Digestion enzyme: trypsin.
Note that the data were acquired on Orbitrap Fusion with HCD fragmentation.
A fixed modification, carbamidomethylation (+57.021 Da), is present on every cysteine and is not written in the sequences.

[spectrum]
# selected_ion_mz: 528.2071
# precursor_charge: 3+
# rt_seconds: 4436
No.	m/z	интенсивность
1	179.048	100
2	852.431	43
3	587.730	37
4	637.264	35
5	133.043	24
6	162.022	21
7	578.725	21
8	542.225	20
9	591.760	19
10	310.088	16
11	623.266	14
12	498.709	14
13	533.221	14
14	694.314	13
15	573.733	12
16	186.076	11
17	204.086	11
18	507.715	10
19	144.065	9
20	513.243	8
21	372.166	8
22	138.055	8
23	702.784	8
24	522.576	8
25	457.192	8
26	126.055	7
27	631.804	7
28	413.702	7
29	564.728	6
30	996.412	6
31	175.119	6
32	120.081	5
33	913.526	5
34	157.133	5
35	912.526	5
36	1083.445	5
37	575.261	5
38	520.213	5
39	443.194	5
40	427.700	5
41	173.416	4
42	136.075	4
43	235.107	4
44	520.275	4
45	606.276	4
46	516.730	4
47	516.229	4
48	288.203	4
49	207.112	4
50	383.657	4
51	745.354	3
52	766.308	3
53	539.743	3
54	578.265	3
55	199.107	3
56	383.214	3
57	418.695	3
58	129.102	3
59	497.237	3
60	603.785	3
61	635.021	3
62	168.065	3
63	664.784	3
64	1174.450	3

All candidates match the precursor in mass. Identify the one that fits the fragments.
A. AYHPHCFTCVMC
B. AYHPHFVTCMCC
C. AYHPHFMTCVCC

Select A (AYHPHCFTCVMC). Count of matched b and y ions: 13 for A, 6 for B and 5 for C.

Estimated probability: 99%
Ions assigned: immonium F 120.081; immonium C(cam) 133.043; immonium Y 136.075; y1 179.048; a2 207.112; b2 235.107; y2 310.088; b3 372.166; b6^2 383.657; b7^2 457.192; b8-H2O^2 498.709; b8^2 507.715; b9-H2O^2 578.725; b9^2 587.730; b5 606.276; b10^2 637.264; b11^2 702.784; b6 766.308; b8-H2O 996.412; b9 1174.450